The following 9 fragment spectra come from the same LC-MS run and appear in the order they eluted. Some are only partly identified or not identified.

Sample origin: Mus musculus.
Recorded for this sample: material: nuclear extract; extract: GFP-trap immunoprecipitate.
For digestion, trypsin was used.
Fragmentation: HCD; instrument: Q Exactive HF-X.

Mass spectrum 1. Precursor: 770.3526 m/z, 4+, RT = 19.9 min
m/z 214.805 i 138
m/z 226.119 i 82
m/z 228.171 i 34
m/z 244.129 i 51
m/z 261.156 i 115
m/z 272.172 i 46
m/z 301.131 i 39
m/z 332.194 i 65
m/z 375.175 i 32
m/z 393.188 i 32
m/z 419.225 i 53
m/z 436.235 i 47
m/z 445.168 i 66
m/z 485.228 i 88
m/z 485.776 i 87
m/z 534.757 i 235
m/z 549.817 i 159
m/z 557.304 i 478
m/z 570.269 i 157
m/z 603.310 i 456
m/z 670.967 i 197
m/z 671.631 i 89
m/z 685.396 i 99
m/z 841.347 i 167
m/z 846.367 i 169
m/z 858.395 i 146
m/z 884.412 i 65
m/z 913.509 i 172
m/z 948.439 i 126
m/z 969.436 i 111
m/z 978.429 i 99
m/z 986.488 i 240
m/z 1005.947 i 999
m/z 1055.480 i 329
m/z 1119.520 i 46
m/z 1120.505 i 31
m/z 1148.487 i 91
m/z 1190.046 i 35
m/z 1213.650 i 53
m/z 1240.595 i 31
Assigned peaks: 261.156 is y(2) +NK | 332.194 is y(3) +A | 419.225 is y(4) +S | 603.310 is y(6) +PS | 841.347 is y(8) +AS[Phospho] | 969.436 is y(9) +K | 485.228 is y(9)++ | 534.757 is y(10)++ +V | 846.367 is b(8) | 570.269 is b(10)++ +HR | 948.439 is b(18)++ | 1005.947 is b(19)++ +D | 670.967 is b(19)+++ | 1055.480 is b(20)++ +V | 1119.520 is b(21)++ +K | 244.129 is y(2)-NH3 | 436.235 is y(9)-H3PO4++ | 228.171 is internal VK
Potential peptides: {"RGSQNSSEHRPPASSTSEDVKAS[Phospho]PSSANK": 0.85}

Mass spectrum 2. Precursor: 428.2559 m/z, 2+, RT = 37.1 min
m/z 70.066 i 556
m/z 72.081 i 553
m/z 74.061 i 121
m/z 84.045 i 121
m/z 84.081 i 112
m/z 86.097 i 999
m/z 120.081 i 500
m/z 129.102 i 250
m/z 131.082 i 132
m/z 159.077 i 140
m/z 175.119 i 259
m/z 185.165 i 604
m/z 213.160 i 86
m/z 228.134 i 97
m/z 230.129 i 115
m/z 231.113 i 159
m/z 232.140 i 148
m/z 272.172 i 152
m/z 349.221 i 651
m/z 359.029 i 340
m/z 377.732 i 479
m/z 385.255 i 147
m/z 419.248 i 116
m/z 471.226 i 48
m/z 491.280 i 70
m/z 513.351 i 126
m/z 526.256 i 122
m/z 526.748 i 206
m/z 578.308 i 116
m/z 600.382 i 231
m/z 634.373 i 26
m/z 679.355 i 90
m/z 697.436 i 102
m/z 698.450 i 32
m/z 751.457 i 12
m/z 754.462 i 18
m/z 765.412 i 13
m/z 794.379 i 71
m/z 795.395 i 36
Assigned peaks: 175.119 is y(1) +R | 272.172 is y(2) +P | 385.255 is y(3) +L | 513.351 is y(4) +K | 600.382 is y(5) +S | 697.436 is y(6) +P | 349.221 is y(6)++ | 754.462 is y(7) +G | 377.732 is y(7)++ | 159.077 is b(2) +TG | 74.061 is a(1) | 131.082 is a(2) | 228.134 is a(3) | 419.248 is p-H2O++ | 70.066 is imm(P) | 84.081 is imm(K-NH3) | 86.097 is imm(L/I)
Potential peptides: {"TGPSKLPR": 0.99}

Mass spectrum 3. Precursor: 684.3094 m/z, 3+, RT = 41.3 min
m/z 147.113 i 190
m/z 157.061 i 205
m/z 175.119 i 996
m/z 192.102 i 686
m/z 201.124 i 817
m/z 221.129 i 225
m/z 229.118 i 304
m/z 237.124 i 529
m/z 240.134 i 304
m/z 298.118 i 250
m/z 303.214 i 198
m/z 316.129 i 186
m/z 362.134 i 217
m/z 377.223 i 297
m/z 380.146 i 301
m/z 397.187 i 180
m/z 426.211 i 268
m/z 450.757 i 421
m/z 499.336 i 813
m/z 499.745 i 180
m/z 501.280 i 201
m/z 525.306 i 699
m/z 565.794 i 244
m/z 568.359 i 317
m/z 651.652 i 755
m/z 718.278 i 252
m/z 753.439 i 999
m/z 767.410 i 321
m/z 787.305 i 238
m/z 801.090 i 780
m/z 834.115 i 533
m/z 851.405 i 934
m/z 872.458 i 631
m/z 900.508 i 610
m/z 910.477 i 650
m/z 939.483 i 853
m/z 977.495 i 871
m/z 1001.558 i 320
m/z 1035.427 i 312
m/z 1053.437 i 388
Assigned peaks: 175.119 is y(1) +R | 303.214 is y(2) +K | 499.336 is y(4) +PV | 851.405 is y(7) +GQS[Phospho] | 426.211 is y(7)++ | 499.745 is y(8)++ +F | 718.278 is b(6) | 1053.437 is b(9) +SFT | 568.359 is y(5)-H3PO4 | 753.439 is y(7)-H3PO4 | 377.223 is y(7)-H3PO4++ | 900.508 is y(8)-H3PO4 | 450.757 is y(8)-H3PO4++ | 1001.558 is y(9)-H3PO4 | 501.280 is y(9)-H3PO4++ | 240.134 is b(2)-H2O | 787.305 is b(7)-H2O | 1035.427 is b(9)-H2O | 651.652 is p-H3PO4+++
Potential peptides: {"KEESEDSFTFGQS[Phospho]PVKR": 0.99}

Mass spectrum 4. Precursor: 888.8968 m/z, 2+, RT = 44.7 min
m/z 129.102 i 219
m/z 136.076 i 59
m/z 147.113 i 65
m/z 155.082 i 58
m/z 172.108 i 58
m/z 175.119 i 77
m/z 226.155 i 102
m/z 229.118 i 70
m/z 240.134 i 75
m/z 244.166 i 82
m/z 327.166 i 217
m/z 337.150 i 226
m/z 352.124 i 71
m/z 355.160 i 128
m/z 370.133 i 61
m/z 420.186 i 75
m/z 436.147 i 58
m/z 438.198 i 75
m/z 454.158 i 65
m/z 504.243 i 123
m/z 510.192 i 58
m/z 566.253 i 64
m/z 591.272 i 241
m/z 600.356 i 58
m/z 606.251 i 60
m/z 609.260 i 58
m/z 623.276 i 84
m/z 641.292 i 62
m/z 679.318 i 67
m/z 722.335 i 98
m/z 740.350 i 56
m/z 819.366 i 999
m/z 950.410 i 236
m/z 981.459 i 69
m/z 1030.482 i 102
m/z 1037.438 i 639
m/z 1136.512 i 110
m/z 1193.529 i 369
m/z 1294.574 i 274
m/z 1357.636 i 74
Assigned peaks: 147.113 is y(1) +K | 504.243 is y(5) | 591.272 is y(6) +S | 819.366 is y(8) +PM | 950.410 is y(9) +M | 1037.438 is y(10) +S | 1136.512 is y(11) +V | 1193.529 is y(12) +G | 1294.574 is y(13) +T | 229.118 is b(2) +LD | 355.160 is b(4) +GS[Dehydrated] | 641.292 is b(7) +QTG | 740.350 is b(8) +V | 129.102 is y(1)-H2O | 337.150 is b(4)-H2O | 566.253 is b(6)-H2O | 623.276 is b(7)-H2O | 327.166 is a(4) | 370.133 is internal DGS[Dehydrated]Q
Potential peptides: {"LDGS[Dehydrated]QTGVSMPMSGNGEK": 0.80, "LD[Dehydrated]GSQTGVSMPMSGNGEK": 0.05}
Too few site-determining ions to place the modification firmly.

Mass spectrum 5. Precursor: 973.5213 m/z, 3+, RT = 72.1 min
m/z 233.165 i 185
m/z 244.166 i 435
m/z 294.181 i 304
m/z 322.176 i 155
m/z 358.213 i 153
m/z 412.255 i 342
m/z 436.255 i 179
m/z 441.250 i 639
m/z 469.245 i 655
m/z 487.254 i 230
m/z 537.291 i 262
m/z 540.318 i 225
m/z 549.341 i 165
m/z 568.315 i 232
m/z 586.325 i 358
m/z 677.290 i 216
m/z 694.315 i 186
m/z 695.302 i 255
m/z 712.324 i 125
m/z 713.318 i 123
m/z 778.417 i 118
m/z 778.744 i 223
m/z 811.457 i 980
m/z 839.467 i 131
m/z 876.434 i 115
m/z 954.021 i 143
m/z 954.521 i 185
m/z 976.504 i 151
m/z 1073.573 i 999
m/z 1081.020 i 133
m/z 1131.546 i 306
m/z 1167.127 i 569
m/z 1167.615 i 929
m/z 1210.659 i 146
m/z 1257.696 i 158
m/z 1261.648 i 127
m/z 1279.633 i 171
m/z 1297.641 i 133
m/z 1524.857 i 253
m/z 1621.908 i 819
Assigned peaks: 244.166 is y(2) +PK | 412.255 is y(4) +PA | 540.318 is y(5) +Q | 839.467 is y(8) +AEV | 1073.573 is y(10) +PH | 537.291 is y(10)++ | 1257.696 is y(12) +AL | 1524.857 is y(15) +PGL | 1621.908 is y(16) +P | 811.457 is y(16)++ | 954.021 is y(19)++ +PST | 1167.127 is y(24)++ | 487.254 is b(4) | 586.325 is b(5) +V | 1297.641 is b(13) | 322.176 is b(3)-H2O | 469.245 is b(4)-H2O | 568.315 is b(5)-H2O | 1279.633 is b(13)-H2O | 358.213 is internal PLF | 436.255 is internal PPGLA | 549.341 is internal PPGLAL | 954.521 is y(19)++ iso1
Potential peptides: {"Q[Deamidated]PLFVPANSGPSTPPGLALPHAEVQPAPK": 0.80}

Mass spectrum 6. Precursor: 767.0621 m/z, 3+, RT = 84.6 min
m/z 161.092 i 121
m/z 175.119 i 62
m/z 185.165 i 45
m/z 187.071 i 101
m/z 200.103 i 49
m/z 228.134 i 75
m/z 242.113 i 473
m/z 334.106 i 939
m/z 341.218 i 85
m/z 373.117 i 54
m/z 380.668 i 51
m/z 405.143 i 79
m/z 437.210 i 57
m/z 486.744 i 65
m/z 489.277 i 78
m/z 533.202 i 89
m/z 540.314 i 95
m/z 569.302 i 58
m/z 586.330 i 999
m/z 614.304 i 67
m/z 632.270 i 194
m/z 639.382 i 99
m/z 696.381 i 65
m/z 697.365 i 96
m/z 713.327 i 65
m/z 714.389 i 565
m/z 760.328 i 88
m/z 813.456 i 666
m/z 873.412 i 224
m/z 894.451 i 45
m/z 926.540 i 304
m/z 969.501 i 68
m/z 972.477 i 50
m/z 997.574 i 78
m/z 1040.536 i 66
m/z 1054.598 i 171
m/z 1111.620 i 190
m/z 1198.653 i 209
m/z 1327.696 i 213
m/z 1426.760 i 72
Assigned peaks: none made
Potential peptides: none found

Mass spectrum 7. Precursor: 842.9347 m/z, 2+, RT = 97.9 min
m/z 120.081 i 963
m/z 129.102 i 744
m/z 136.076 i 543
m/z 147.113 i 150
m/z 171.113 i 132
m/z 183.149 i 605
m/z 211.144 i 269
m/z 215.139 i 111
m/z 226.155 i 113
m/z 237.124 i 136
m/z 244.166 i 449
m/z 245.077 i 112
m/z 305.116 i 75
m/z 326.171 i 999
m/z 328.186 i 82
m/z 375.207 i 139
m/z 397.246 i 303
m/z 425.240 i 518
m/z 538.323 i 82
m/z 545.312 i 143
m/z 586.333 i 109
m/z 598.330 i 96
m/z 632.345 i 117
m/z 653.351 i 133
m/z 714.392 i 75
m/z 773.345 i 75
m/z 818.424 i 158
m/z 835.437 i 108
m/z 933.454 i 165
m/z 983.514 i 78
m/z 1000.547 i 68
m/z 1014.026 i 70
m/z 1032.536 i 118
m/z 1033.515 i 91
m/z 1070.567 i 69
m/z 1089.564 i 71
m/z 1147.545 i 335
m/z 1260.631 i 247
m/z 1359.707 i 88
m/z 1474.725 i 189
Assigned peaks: 147.113 is y(1) +K | 244.166 is y(2) +P | 375.207 is y(3) +M | 545.312 is y(5) +GL | 632.345 is y(6) +S | 818.424 is y(7) +W | 933.454 is y(8) +D | 1147.545 is y(10) +DV | 1260.631 is y(11) +I | 1359.707 is y(12) +V | 1474.725 is y(13) +D | 211.144 is b(2) +PL | 326.171 is b(3) +D | 425.240 is b(4) +V | 538.323 is b(5) +I | 653.351 is b(6) +D | 129.102 is y(1)-H2O | 226.155 is y(2)-H2O | 183.149 is a(2) | 397.246 is a(4) | 171.113 is internal GL | 328.186 is internal LDV
Potential peptides: {"PLDVIDVDWSGLMPK": 0.99}

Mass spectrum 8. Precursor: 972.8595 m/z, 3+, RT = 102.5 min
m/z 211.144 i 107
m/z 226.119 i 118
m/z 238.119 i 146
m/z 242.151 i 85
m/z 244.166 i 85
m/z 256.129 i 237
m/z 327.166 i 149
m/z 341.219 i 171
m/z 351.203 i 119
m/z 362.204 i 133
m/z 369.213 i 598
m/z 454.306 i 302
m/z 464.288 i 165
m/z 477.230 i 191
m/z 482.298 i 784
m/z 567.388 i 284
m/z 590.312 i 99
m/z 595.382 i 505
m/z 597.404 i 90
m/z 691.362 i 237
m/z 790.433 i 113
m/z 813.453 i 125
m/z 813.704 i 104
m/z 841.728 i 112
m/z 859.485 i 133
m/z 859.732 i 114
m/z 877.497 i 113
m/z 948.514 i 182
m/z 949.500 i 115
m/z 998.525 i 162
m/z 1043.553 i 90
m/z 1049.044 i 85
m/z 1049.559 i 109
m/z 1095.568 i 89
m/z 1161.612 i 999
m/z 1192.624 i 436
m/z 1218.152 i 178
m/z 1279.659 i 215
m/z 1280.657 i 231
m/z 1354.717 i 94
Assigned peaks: none made
Potential peptides: no peptide assigned

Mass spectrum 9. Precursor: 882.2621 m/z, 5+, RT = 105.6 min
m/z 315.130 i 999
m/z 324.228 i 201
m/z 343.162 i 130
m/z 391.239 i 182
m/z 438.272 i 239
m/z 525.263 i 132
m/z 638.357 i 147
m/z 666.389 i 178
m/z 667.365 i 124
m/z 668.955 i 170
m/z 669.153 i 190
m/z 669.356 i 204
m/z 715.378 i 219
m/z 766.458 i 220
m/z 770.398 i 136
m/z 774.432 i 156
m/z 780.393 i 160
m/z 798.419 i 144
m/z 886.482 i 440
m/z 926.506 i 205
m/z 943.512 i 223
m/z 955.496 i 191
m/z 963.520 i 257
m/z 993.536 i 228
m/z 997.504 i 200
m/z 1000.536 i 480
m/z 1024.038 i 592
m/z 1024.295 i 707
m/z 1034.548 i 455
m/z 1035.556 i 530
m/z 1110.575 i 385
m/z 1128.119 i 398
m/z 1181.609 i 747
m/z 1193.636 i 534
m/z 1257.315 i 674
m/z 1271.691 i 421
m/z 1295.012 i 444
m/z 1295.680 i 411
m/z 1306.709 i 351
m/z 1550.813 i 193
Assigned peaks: 391.239 is y(3) +MLK | 766.458 is y(6) +YLV | 886.482 is y(14)++ | 1000.536 is y(16)++ +N[Deamidated]L | 667.365 is y(16)+++ | 1128.119 is y(19)++ +ALA | 1271.691 is y(22)++ +GVM | 963.520 is y(25)+++ +FKA | 1550.813 is y(27)++ +PD | 1181.609 is y(31)+++ | 1257.315 is y(33)+++ +NL | 1295.012 is y(34)+++ +I | 315.130 is b(3) +NAE | 525.263 is b(5) +PL | 638.357 is b(6) +I | 1193.636 is b(11) | 324.228 is internal PLI | 343.162 is internal NLD | 438.272 is internal PLIN
Potential peptides: {"NAEPLINLDVNNPDFKAGVMALAN[Deamidated]LLQIQRHDDYLVMLK": 0.55, "NAEPLINLDVNNPDFKAGVMALANLLQ[Deamidated]IQRHDDYLVMLK": 0.10, "NAEPLINLDVNNPDFKAGVMALANLLQIQ[Deamidated]RHDDYLVMLK": 0.10}
Too few site-determining ions to place the modification firmly.